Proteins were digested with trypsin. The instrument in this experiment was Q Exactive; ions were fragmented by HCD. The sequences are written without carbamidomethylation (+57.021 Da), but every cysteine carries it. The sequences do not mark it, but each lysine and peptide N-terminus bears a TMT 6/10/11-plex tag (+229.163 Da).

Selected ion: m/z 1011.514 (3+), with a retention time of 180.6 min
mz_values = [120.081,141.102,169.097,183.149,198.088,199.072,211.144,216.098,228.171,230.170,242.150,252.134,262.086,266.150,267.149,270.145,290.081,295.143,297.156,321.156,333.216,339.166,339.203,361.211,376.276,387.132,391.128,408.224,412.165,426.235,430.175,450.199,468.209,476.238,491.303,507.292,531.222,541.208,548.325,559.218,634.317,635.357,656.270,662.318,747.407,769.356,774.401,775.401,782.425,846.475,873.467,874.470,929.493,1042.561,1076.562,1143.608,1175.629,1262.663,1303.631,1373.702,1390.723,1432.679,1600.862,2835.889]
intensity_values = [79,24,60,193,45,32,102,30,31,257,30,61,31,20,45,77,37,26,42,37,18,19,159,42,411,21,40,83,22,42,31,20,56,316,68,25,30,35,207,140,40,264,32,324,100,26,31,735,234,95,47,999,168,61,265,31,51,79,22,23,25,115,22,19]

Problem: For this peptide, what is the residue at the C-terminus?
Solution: It is lysine (K).

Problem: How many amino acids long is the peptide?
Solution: Its length is 22 residues.

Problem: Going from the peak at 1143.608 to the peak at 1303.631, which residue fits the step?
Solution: Observed 160.023, residue mass 160.031, matched to cysteine (C) with carbamidomethylation.

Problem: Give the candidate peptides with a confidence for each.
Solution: MDWLVPATCEPIQSVFFFSGDK, 99%

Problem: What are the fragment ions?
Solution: 120.081 -> Imm-F, 141.102 -> int. PA-CO, 169.097 -> int. PA, 183.149 -> int. PI-CO, 198.088 -> int. QS-H2O, 211.144 -> int. PI, 216.098 -> int. QS, 230.170 -> tag ion, 242.150 -> int. IQ, 252.134 -> int. PAT-H2O, 262.086 -> int. TC, 266.150 -> y3-NH3²⁺, 267.149 -> int. FF-CO, 270.145 -> int. PAT, 290.081 -> int. CE, 295.143 -> int. FF, 333.216 -> a1, 339.203 -> int. PIQ, 361.211 -> b1, 376.276 -> y1, 387.132 -> int. CEP, 391.128 -> int. TCE, 426.235 -> int. PIQS, 430.175 -> int. PATC, 476.238 -> b2, 491.303 -> y2, 548.325 -> y3, 559.218 -> int. PATCE, 634.317 -> a3, 635.357 -> y4, 656.270 -> int. PATCEP, 662.318 -> b3, 747.407 -> a4, 775.401 -> b4, 782.425 -> y5, 846.475 -> a5, 874.470 -> b5, 929.493 -> y6, 1042.561 -> b7, 1076.562 -> y7, 1143.608 -> b8, 1175.629 -> y8, 1262.663 -> y9, 1303.631 -> b9, 1373.702 -> y10-NH3, 1390.723 -> y10, 1432.679 -> b10, 1600.862 -> y12

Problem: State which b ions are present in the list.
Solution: b1, b2, b3, b4, b5, b7, b8, b9 and b10.

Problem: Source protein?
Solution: Vitronectin (VTN, P04004), residues 422 to 443.

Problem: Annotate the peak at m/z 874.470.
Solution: m/z 874.470 = b5; the first 5 residues (MDWLV), charge 1+.